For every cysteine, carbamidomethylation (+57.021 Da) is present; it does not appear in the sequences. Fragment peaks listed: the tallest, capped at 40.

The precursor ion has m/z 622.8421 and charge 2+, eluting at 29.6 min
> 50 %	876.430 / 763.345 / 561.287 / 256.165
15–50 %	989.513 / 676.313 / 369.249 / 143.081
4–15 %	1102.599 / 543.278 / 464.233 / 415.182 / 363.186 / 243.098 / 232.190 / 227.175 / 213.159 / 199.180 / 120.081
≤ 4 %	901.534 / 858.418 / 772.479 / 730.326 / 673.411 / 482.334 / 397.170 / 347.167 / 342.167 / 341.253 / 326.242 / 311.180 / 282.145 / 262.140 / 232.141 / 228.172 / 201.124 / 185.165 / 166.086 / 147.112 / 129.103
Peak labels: y1+ +K (147.112); y2+ +D (262.140); y3+ +T (363.186); y4+ +T (464.233); y5+ +P (561.287); y6+ +D (676.313); y7+ +S (763.345); y8+ +I (876.430); y9+ +L (989.513); y10+ +L (1102.599); b1+ +[Carbamyl]-V (143.081); b2+ +L (256.165); b3+ +L (369.249); b4+ +I (482.334); y1-H2O+ (129.103); y5-H2O+ (543.278); y8-H2O+ (858.418); a2+ (228.172); a3+ (341.253); LL-CO internal (199.180); IS internal (201.124); LL internal (227.175); DPTT internal (415.182)
Ranking:
- [Carbamyl]-VLLISDPTTDK [very strong, 99%]
Modified residues: carbamylation on the N-terminus
Elemental formula: C54H93N13O20
Intensity explained: 91%
Taxon: Homo sapiens
Neutral mass: 1243.670 Da
Order not shown by the fragments: none

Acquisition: Origin (species): Homo sapiens. Protease: trypsin. Peptide fragmentation: HCD.